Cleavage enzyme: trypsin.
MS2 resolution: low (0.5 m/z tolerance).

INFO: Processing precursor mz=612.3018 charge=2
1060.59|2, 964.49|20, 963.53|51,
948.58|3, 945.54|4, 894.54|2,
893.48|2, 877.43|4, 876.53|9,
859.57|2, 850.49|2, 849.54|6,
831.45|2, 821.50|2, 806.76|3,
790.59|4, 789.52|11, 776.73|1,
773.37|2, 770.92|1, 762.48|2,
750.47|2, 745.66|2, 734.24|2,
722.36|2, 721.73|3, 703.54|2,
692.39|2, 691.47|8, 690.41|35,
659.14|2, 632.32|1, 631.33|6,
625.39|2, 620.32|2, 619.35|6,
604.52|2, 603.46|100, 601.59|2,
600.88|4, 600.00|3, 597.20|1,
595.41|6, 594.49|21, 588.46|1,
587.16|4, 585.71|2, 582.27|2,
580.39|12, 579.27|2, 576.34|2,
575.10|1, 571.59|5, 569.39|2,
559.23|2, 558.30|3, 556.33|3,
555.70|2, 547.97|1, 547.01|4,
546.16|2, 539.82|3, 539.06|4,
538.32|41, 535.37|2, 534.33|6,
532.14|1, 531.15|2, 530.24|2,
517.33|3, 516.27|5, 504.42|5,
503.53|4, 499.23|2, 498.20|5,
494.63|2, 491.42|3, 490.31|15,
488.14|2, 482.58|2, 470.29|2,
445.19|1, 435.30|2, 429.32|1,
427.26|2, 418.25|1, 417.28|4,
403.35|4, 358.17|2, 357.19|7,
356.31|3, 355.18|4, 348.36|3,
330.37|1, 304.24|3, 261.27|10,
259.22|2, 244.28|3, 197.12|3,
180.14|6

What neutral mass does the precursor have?
That works out to 1222.589 Da: (m/z − 1.00728) × 2.

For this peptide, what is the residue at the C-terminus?
Arginine, R.

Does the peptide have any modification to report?
Yes. Modification list: oxidation on M2.

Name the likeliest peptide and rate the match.
LM(ox)SSVAESVER
How sure: 0.99

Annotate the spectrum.
b2 261.27; y2 304.24; b3 348.36; y3 403.35; b4-H2O 417.28; b4-H2O isotope 418.25; y4 490.31; y4 isotope 491.42; b5-H2O 516.27; b5 534.33; b5 isotope 535.37; p-H2O 2+ 603.46; y5 619.35; y5 isotope 620.32; y6 690.41; y6 isotope 691.47; y7 789.52; y7 isotope 790.59; b8 821.50; y8 876.53; y8 isotope 877.43; y9-H2O 945.54; y9 963.53; y9 isotope 964.49

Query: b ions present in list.
b2, b3, b5 and b8.

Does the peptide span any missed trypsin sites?
The peptide contains none.

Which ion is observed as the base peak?
m/z 603.46 is identified as p-H2O 2+, representing the whole peptide after loss of water.

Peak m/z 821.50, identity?
The peak at m/z 821.50 is the ion b8, which here means the first 8 residues (LMSSVAES), charge 1+.